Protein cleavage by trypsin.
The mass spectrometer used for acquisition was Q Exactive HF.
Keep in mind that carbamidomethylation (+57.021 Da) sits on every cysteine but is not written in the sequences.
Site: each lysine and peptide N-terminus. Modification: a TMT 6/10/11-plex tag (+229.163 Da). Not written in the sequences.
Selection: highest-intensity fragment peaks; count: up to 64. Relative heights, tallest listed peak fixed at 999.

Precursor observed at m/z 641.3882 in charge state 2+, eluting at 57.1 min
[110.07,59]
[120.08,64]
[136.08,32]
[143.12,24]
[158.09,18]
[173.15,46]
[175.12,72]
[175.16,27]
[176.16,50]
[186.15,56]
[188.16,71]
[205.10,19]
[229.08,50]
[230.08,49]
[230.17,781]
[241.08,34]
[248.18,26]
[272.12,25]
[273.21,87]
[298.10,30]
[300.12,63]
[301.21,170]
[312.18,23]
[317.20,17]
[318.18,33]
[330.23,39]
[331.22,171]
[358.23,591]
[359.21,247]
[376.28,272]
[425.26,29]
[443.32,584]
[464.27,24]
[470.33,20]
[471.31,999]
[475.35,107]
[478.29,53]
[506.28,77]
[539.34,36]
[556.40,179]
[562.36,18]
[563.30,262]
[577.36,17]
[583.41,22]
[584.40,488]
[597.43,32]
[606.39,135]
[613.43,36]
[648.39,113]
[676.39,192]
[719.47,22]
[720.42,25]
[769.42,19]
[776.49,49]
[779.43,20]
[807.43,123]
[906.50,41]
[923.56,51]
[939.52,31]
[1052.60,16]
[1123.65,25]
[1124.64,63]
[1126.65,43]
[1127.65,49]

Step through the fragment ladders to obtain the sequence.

Precursor m/z = 641.3882, charge = 2+, neutral mass = 1280.762 Da.

y-ion series, C-terminus onward, starting at 19.018 (water plus a proton):
y1 376.28: +357.26 = K(+229.16)
y2 475.35: +99.07 = V
y3 606.39: +131.04 = M
y4 719.47: +113.08 = L/I
y5 776.49: +57.02 = G
y6 923.56: +147.07 = F
Delta mass, final y ion to intact peptide (MH+): 358.21 = E with the terminal +229.16

The b ladder begins at 1.007 (a proton) and is read from the N-terminus:
b1 359.21: +358.20 = E with the terminal +229.16
b2 506.28: +147.07 = F
b3 563.30: +57.02 = G
b4 676.39: +113.09 = L/I
b5 807.43: +131.04 = M
b6 906.50: +99.07 = V
End of the b ladder to MH+ - H2O: 357.26 = K(+229.16)

So the match is EFGIMVK, and its mass works out to 1280.757 Da. Telling L from I takes more than these masses.

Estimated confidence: confident
Explained peaks: 376.28 y(1) | 475.35 y(2) | 606.39 y(3) | 719.47 y(4) | 776.49 y(5) | 923.56 y(6) | 359.21 b(1) | 506.28 b(2) | 563.30 b(3) | 676.39 b(4) | 807.43 b(5) | 906.50 b(6) | 331.22 a(1) | 478.29 a(2) | 648.39 a(4) | 779.43 a(5) | 318.18 internal FGI | 120.08 Imm-F | 230.17 whole tag